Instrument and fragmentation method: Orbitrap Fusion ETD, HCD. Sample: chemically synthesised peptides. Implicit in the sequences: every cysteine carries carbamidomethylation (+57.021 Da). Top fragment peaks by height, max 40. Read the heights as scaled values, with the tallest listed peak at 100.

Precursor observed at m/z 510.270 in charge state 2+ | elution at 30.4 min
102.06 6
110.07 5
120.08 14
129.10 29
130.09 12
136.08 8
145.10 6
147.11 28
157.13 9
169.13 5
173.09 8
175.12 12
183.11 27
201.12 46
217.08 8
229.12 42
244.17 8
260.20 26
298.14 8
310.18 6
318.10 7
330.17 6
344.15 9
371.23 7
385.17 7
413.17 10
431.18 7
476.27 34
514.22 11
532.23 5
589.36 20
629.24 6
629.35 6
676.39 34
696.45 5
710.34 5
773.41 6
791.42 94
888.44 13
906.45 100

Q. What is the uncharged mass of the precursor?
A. Neutral mass: 1018.525 Da; formula: (m/z − 1.00728) × 2.

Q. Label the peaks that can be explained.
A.
- 102.06: imm E
- 129.10: y(1)-H2O+
- 130.09: y(1)-NH3+
- 147.11: y(1)+
- 201.12: a(2)+
- 217.08: int(SE)
- 229.12: b(2)+
- 260.20: y(2)+
- 318.10: int(DDS)
- 330.17: int(ISE)
- 344.15: b(3)+
- 371.23: y(3)-H2O+
- 413.17: b(4)-H2O+
- 431.18: b(4)+
- 476.27: y(4)+
- 589.36: y(5)+
- 676.39: y(6)+
- 773.41: y(7)-H2O+
- 791.42: y(7)+
- 888.44: y(8)-H2O+
- 906.45: y(8)+

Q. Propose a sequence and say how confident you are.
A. LDDSISEIK (99%)

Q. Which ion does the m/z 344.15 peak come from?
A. m/z 344.15: b(3)+, the first 3 residues (LDD), charge 1+.

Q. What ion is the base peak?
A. The peak at m/z 906.45 is assigned to y(8)+, which represents the last 8 residues (DDSISEIK), charge 1+.

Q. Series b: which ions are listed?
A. b2, b3 and b4.

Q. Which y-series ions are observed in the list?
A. y1, y2, y4, y5, y6, y7 and y8.